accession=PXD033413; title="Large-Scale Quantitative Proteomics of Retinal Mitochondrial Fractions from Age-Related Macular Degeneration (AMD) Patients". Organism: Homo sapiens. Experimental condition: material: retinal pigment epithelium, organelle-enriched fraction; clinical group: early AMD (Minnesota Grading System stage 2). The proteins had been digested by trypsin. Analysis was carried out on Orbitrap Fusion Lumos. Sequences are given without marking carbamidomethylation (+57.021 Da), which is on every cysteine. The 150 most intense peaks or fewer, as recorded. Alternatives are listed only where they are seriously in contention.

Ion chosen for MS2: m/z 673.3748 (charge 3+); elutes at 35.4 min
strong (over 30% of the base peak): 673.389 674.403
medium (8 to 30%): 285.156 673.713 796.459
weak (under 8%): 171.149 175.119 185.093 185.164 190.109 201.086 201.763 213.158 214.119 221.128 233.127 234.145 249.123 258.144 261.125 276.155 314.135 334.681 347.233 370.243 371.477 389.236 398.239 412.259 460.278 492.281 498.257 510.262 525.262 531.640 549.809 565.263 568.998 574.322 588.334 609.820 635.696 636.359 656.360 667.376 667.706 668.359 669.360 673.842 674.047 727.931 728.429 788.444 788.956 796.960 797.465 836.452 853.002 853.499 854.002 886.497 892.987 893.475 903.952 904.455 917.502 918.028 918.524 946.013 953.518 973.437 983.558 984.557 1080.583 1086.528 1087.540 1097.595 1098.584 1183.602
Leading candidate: [+42.0106]-AAEIHSRPQSSRPVLLSK - good
Modifications: acetylation on the N-terminus
Elemental formula: C87H148N28O27
Calculated monoisotopic mass: 2017.1069 Da
Precursor error: -2.1 ppm
Share of listed intensity explained: 15%
Backbone bonds with an ion: 8 of 17
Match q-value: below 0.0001
Protein match: WD repeat and FYVE domain-containing protein 1 (WDFY1, Q8IWB7)
Residues: 2-19
Protein's organism: Homo sapiens
Residues the ladder does not order: S6-P8, Q9-L15, S17-K18
Marked peaks: 234.145 = y2; 347.233 = y3; 727.931 = y13^2+; 796.459 = y14^2+; 853.002 = y15^2+; 568.998 = y15^3+; 917.502 = y16^2+; 635.696 = y17^3+; 185.093 = b2; 314.135 = b3; 904.455 = b8; 836.452 = b15^2+; 892.987 = b16^2+; 667.376 = prec-18^3+; 667.706 = prec-18^3+ iso1; 728.429 = y13^2+ iso1; 796.960 = y14^2+ iso1; 797.465 = y14^2+ iso2; 853.499 = y15^2+ iso1; 854.002 = y15^2+ iso2